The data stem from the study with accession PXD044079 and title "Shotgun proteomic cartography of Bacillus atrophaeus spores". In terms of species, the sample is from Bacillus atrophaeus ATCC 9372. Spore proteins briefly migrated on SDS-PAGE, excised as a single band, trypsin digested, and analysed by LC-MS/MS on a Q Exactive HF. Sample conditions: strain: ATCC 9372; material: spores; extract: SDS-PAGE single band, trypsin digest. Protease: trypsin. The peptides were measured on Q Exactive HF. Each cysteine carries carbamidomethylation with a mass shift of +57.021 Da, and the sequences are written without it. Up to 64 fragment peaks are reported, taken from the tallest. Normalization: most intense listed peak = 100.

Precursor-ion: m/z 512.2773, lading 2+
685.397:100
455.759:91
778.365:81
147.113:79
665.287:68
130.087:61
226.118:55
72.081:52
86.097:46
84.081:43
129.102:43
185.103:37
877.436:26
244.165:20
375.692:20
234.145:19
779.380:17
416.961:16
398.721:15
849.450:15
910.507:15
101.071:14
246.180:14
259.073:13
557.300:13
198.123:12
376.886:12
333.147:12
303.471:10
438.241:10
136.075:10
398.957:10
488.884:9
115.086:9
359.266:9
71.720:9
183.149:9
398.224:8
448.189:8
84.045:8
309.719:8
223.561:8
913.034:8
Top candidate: YTREDIVK
How sure: 85%
Calculated monoisotopic mass: 1022.5397 Da; Matched intensity: 48%; Bonds covered: 3 of 7; Taxon: Bacillus atrophaeus
Labelled peaks: {"imm. V": 72.081, "imm. E-H2O": 84.045, "imm. K-NH3": 84.081, "imm. L/I": 86.097, "y1-H2O": 129.102, "y1-NH3": 130.087, "imm. Y": 136.075, "y1": 147.113, "y2": 246.180, "b5++": 333.147, "y3": 359.266, "b5": 665.287, "b6": 778.365, "b7": 877.436}